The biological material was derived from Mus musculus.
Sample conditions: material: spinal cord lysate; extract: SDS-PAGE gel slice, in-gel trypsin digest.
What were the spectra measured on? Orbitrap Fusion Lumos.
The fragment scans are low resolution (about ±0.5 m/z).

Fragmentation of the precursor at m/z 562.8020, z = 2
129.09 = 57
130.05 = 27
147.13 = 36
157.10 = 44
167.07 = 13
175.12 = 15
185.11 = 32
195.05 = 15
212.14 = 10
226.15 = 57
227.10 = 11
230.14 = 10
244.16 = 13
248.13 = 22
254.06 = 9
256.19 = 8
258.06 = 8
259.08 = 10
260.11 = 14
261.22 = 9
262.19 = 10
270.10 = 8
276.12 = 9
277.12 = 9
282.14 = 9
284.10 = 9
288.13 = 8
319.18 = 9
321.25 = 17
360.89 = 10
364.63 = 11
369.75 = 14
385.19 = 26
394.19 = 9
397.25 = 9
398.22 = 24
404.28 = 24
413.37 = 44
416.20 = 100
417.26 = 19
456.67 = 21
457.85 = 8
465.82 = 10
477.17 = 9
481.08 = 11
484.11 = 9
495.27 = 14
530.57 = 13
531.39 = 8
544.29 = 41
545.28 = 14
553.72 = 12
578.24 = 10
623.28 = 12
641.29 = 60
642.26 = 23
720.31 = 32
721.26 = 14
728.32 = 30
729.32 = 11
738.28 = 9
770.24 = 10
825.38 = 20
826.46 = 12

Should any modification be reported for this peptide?
Yes. Modification entry: ammonia loss on the N-terminus.

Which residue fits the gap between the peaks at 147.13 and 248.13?
With a residue mass of 101.05, threonine (T) matches the gap of 101.00.

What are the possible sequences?
[-17.0265]-QTSPSPKPATK (prob. 99%)

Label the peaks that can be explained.
129.09 = y1-H2O+, 147.13 = y1+, 185.11 = a2+, 195.05 = b2-H2O+, 230.14 = y2-H2O+, 248.13 = y2+, 282.14 = b3-H2O+, 319.18 = y3+, 321.25 = y6++, 364.63 = y7++, 397.25 = b4+, 398.22 = y4-H2O+, 413.37 = y8++, 416.20 = y4+, 417.26 = y4+ 13C, 456.67 = y9++, 484.11 = b5+, 544.29 = y5+, 545.28 = y5+ 13C, 553.72 = precursor-H2O++, 641.29 = y6+, 642.26 = y6+ 13C, 728.32 = y7+, 729.32 = y7+ 13C, 825.38 = y8+, 826.46 = y8+ 13C

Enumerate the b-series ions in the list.
b4 and b5.

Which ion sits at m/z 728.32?
m/z 728.32 = y7+; the last 7 residues (SPKPATK), charge 1+.